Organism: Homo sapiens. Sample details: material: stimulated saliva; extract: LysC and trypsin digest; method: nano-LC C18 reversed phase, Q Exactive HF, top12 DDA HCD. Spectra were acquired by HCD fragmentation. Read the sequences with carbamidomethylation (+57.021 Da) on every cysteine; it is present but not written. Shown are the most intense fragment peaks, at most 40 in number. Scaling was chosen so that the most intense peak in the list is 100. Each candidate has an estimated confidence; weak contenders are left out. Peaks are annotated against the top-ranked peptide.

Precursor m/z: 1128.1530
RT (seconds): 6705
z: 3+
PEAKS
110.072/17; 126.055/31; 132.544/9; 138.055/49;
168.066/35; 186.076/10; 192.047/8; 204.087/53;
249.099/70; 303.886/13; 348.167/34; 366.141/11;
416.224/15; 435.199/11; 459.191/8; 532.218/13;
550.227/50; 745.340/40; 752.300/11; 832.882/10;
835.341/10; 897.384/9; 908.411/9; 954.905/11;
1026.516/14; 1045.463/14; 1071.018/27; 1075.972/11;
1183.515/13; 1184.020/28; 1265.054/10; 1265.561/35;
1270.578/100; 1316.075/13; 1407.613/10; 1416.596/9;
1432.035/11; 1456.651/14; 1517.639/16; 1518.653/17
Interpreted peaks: 745.340 y7, 908.411 y8, 1045.463 y9, 1270.578 y11, 1456.651 y12, 832.882 y14^2+, 897.384 y15^2+, 954.905 y16^2+, 1183.515 y21^2+, 1265.054 y22^2+, 249.099 b2-NH3, 348.167 b3-NH3, 435.199 b4-NH3, 550.227 b5-NH3, 110.072 Imm-H, 1184.020 y21^2+ 13C
Best candidate: QHVSDWTYSEGALDEAHWPQHYPACGGQR, strong, 90%
Modified residues: only the fixed ones
Molecular formula: C148H204N44O47S
Intensity explained: 50%
Order taken from the database: Q1-T7, S9-L13, A16-H17, P19-Q20, P23-R29